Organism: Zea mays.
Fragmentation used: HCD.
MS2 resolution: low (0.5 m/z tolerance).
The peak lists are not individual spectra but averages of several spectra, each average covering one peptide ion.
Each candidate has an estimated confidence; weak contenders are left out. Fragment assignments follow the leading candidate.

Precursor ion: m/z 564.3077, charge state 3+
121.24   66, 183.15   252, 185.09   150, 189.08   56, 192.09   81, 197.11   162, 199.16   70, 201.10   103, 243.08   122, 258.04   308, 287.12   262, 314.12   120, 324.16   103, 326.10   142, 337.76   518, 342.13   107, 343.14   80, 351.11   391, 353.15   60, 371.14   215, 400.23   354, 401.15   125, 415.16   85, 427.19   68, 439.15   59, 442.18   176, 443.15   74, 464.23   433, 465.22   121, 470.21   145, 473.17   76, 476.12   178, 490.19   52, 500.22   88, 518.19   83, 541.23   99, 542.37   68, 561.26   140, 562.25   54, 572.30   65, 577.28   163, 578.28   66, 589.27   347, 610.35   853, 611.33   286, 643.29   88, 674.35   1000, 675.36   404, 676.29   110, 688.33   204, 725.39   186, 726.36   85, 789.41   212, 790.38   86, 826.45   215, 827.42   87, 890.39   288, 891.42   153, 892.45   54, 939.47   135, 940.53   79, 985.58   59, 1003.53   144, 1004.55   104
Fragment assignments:
351.11 → y3
464.23 → y4
577.28 → y5
674.35 → y6
337.76 → y6++
789.41 → y7
890.39 → y8
1003.53 → y9
476.12 → b5
589.27 → b6
688.33 → b7
985.58 → y9-H2O
201.10 → b2-H2O
258.04 → b3-H2O
500.22 → b10-H2O++
561.26 → a6
465.22 → y4 iso1
578.28 → y5 iso1
675.36 → y6 iso1
790.38 → y7 iso1
891.42 → y8 iso1
1004.55 → y9 iso1
Best hit: AFGAELVLTDPLLGM[+15.9949]K, 0.99
Modified residues: oxidation on M15
Formula: C77H127N17O23S
Monoisotopic mass: 1689.9011 Da
Backbone bonds with an ion: 9 of 15
Organism: Zea mays
Residues the ladder does not order: A1-E5, G14-K16